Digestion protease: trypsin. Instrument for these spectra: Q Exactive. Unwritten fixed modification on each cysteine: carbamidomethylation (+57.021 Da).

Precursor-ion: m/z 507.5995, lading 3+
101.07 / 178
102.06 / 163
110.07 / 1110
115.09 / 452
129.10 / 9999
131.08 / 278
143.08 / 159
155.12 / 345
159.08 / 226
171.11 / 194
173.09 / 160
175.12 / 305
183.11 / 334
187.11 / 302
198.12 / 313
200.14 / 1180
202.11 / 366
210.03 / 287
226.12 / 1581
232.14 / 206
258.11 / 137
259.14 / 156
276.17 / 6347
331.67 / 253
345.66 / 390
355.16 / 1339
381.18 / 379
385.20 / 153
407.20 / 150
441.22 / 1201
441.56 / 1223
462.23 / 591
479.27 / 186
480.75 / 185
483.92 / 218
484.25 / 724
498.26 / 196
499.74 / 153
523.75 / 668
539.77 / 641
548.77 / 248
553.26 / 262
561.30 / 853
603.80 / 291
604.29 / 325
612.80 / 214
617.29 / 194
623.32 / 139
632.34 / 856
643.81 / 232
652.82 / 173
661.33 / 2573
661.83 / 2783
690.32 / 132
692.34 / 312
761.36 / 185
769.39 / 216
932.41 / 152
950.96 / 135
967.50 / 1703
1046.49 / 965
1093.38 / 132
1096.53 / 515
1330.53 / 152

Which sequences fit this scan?
AKPQQ(deam)PTHAVADTR [95%]

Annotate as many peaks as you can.
- immonium Q, 101.07
- immonium H, 110.07
- internal AV, 171.11
- y1, 175.12
- b2-NH3, 183.11
- internal PQ-CO, 198.12
- b2, 200.14
- internal PQ, 226.12
- internal QQ(deam), 258.11
- y2-NH3, 259.14
- y2, 276.17
- internal PQQ(deam), 355.16
- y7++, 385.20
- y12+++, 441.22
- y12+++ 13C, 441.56
- y4, 462.23
- b9++, 480.75
- y13+++, 483.92
- y9++, 484.25
- y10-H2O++, 539.77
- y10++, 548.77
- internal PQQ(deam)PT, 553.26
- y5, 561.30
- y11-H2O++, 603.80
- y11-NH3++, 604.29
- y11++, 612.80
- b12++, 623.32
- y6, 632.34
- y12-NH3++, 652.82
- y12++, 661.33
- y12++ 13C, 661.83
- internal PQQ(deam)PTH, 690.32
- y7, 769.39
- y9, 967.50
- y10, 1096.53